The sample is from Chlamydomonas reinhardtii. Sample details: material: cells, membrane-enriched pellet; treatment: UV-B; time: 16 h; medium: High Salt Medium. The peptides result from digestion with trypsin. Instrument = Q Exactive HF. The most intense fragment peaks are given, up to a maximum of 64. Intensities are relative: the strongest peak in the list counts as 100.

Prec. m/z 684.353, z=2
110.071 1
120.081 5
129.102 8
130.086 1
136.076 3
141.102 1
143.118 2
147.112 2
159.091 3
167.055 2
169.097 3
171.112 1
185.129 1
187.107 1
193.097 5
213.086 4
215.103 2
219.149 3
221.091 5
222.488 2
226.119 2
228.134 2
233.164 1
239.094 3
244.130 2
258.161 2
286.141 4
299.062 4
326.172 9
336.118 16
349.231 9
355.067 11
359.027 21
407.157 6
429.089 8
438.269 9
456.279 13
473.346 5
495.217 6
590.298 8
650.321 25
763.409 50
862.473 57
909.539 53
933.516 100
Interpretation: GYDVAVLFVNDR
Reliability: confident
Next best: none in contention
Mods: none
Intensity explained: 57%
Protein match: Putative D-lactate dehydrogenase (CHLRE_07g324550v5, B0LUZ5)
Location: 121-132
Organism: Chlamydomonas reinhardtii
Measured neutral mass: 1366.691 Da
What each peak is: 120.081 imm(F); 136.076 imm(Y); 143.118 int. VA-CO; 171.112 int. VA; 187.107 int. DV-CO; 193.097 a2; 215.103 int. DV; 221.091 b2; 336.118 b3; 650.321 y5; 763.409 y6; 862.473 y7; 933.516 y8